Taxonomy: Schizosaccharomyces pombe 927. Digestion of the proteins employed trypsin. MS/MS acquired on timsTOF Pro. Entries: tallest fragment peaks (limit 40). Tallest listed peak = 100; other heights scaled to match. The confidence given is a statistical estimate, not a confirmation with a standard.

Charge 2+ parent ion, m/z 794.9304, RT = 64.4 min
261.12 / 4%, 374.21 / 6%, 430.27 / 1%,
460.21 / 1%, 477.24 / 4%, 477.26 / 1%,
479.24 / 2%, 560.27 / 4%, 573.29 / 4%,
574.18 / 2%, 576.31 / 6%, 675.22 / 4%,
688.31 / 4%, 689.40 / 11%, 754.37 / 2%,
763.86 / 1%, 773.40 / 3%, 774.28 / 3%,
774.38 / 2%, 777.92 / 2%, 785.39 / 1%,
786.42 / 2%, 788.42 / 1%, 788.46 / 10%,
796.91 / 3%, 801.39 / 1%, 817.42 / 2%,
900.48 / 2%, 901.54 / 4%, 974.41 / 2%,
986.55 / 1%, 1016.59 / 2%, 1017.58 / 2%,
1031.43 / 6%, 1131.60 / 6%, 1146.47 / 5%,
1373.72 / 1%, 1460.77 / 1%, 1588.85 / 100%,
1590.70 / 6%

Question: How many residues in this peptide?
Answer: 15 amino acid residues.

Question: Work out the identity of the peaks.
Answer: precursor at 1588.85, y7 at 689.40, y8 at 788.46, y6 at 576.31, y11 at 1131.60, y9 at 901.54, b6 at 688.31, y5 at 477.24, b5 at 573.29, precursor-NH3 2+ at 786.42, b8 at 900.48, y10 at 1016.59, y14 at 1460.77, b7 at 801.39, y5-NH3 at 460.21, y13 at 1373.72

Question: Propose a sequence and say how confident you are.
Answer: KSEIDDIVLVGGSTR
Confidence: 0.99

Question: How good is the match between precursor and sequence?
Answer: The expected m/z is 794.9307, making the error -0.3 ppm.

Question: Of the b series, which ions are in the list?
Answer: b5, b6, b7 and b8.

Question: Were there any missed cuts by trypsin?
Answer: Yes; the enzyme missed 1, after K1.